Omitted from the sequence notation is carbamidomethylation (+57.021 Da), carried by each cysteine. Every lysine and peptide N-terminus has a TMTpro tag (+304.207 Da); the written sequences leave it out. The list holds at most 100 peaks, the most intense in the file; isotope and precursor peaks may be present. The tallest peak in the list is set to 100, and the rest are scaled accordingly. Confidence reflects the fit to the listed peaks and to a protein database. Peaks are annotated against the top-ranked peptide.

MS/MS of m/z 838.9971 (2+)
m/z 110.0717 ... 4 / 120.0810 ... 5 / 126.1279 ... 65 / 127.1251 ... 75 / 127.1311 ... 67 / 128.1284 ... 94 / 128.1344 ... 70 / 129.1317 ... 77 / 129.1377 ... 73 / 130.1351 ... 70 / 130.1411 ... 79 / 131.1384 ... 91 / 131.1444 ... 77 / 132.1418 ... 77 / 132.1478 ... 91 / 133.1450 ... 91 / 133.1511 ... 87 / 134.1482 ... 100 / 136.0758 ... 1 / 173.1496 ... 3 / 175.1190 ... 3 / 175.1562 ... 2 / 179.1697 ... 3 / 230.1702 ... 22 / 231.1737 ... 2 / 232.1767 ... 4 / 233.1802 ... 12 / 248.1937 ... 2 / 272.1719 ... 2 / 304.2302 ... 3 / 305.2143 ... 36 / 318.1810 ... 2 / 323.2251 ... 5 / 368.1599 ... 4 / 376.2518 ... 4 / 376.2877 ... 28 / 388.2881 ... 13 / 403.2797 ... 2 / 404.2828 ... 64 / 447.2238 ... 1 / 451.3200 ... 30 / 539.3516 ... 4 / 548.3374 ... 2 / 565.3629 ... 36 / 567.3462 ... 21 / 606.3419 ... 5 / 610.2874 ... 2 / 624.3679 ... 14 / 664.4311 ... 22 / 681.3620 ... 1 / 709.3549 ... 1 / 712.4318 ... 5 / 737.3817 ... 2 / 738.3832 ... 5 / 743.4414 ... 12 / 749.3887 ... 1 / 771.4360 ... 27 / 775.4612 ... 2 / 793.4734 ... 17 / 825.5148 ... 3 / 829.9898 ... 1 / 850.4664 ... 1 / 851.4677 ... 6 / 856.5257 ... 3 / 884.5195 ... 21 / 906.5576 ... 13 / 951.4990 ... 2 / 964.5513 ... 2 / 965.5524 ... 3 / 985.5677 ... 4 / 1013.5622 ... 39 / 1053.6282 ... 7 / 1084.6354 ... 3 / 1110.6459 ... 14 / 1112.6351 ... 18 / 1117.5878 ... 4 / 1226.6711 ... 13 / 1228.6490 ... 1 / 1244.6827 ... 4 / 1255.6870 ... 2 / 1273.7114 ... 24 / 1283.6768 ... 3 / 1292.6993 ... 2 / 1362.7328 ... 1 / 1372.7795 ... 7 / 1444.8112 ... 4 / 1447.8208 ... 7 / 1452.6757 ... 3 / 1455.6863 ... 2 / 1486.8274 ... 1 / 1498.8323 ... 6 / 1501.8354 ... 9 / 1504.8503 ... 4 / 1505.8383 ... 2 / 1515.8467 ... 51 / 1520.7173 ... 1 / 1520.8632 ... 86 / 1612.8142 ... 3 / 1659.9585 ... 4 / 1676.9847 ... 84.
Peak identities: 451.32 y1+, 565.36 y2+, 664.43 y3+, 793.47 y4+, 906.56 y5+, 1053.63 y6+, 1110.65 y7+, 1273.71 y8+, 404.28 b1+, 567.35 b2+, 624.37 b3+, 771.44 b4+, 884.52 b5+, 1013.56 b6+, 1112.64 b7+, 1226.67 b8+, 548.34 y2-NH3+, 775.46 y4-H2O+, 376.29 a1+, 539.35 a2+, 743.44 a4+, 856.53 a5+, 985.57 a6+, 1084.64 a7+, 829.99 parent-H2O++, 1676.98 parent+, 318.18 int GFL, 368.16 int YGF, 447.22 int GFLE, 120.08 F immonium, 136.08 Y immonium, 305.21 whole tag, 126.13 tag reporter, 127.13 tag reporter, 127.13 tag reporter, 128.13 tag reporter, 128.13 tag reporter, 129.13 tag reporter, 129.14 tag reporter, 130.14 tag reporter, 130.14 tag reporter, 131.14 tag reporter, 131.14 tag reporter, 132.14 tag reporter, 132.15 tag reporter, 133.15 tag reporter, 133.15 tag reporter, 134.15 tag reporter
Peptide: VYGFLEVNK
Match probability: 0.99
Runners-up: -
Bond coverage: 8 of 8; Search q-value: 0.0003; Source protein: Endoplasmic reticulum-Golgi intermediate compartment protein (ERGIC3, A0A9F2KWB0); Location: 201-209; Protein's organism: Python bivittatus; Precursor neutral mass: 1675.980 Da

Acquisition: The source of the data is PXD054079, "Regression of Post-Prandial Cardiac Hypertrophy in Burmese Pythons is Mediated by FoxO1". The specimen is from Python bivittatus. Digestion was done with trypsin. Source instrument: Q Exactive HF-X. Fragments with a clear isotope pattern were recalculated as singly charged ions.